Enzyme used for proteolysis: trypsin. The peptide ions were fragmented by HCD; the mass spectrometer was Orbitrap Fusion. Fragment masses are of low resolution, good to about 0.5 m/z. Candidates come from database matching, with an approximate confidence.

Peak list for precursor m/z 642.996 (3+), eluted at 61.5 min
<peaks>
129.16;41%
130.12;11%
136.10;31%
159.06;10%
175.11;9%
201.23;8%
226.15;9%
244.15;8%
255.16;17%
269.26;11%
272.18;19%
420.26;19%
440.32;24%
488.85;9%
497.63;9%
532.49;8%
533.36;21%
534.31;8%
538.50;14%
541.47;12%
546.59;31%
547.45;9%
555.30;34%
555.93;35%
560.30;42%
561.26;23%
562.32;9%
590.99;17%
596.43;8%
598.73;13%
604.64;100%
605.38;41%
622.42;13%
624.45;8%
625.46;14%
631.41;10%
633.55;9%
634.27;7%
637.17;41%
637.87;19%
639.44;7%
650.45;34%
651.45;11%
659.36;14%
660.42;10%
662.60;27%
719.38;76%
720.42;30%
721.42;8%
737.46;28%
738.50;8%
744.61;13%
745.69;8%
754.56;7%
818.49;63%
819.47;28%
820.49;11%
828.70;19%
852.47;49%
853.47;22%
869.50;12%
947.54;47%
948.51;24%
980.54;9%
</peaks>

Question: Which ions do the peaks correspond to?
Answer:
175.11 → y1
420.26 → y3
533.36 → y4
719.38 → y6
818.49 → y7
947.54 → y8
538.50 → y9^2
639.44 → y11^2
744.61 → y13^2
828.70 → y15^2
272.18 → b2
440.32 → b4
269.26 → b5^2
650.45 → b6
737.46 → b7
852.47 → b8
980.54 → b9
555.30 → b10^2
662.60 → b12^2
754.56 → b14^2
255.16 → b2-NH3
244.15 → a2
622.42 → a6
604.64 → b11^2 or y16^3
637.17 → precursor-H2O^3
534.31 → y4 iso1
651.45 → b6 iso1
738.50 → b7 iso1
819.47 → y7 iso1
853.47 → b8 iso1
948.51 → y8 iso1

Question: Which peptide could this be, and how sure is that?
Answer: DRPAPISDKEVDAIMNR - 0.99

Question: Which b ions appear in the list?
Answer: b2, b4, b5, b6, b7, b8, b9, b10, b12 and b14.

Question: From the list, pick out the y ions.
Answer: y1, y3, y4, y6, y7, y8, y9, y11, y13 and y15.

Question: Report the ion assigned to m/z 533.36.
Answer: It is y4 at m/z 533.36: the last 4 residues (IMNR), charge 1+.